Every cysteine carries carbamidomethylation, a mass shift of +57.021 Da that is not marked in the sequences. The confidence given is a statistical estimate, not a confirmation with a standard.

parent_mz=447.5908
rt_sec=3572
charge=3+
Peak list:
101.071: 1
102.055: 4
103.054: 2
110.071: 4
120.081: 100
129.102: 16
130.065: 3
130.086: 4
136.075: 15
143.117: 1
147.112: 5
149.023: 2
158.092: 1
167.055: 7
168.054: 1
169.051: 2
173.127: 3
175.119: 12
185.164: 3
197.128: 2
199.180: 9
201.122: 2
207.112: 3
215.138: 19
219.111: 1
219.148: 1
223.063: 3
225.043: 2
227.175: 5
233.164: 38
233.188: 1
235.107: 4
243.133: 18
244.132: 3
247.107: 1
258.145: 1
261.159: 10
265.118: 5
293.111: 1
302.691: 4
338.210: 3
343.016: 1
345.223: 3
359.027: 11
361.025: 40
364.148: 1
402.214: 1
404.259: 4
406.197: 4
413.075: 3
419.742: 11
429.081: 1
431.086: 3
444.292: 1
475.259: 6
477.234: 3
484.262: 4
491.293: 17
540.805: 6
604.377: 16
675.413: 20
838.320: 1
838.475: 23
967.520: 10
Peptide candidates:
* FLLEYALSTKR (prob. 99%)
Modifications: none
Formula: C63H101N15O17
Calculated mass: 1339.7500 Da
Intensity explained: 74%
Backbone bonds with an ion: 8 of 10
Source protein: Coiled-coil domain-containing protein 38 (CCDC38, Q502W7)
Observed mass: 1339.751 Da
Order not fixed by the main ion series: F1-L2, T9-K10
Fragment annotation: y1 (175.119), y3 (404.259), y4 (491.293), y5 (604.377), y5 2+ (302.691), y6 (675.413), y6 2+ (338.210), y7 (838.475), y7 2+ (419.742), y8 (967.520), y8 2+ (484.262), y9 2+ (540.805), b2 (261.159), y1-NH3 (158.092), y8-H2O 2+ (475.259), a2 (233.164), int(LS-CO) (173.127), int(LL-CO) (199.180), int(LS) (201.122), int(YA-CO) (207.112), int(LE-CO) (215.138), int(LL) (227.175), int(YA) (235.107), int(LE) (243.133), int(EY-CO) (265.118), int(EY) (293.111), int(EYA) (364.148), int(LEY) (406.197), int(LEYA) (477.234), imm E (102.055), imm F (120.081), imm Y (136.075)

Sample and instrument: Sample organism: Homo sapiens. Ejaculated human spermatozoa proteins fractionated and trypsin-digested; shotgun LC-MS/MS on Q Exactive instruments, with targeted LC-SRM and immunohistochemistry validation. Enzymatic digestion was performed using trypsin. The data were collected using HCD fragmentation.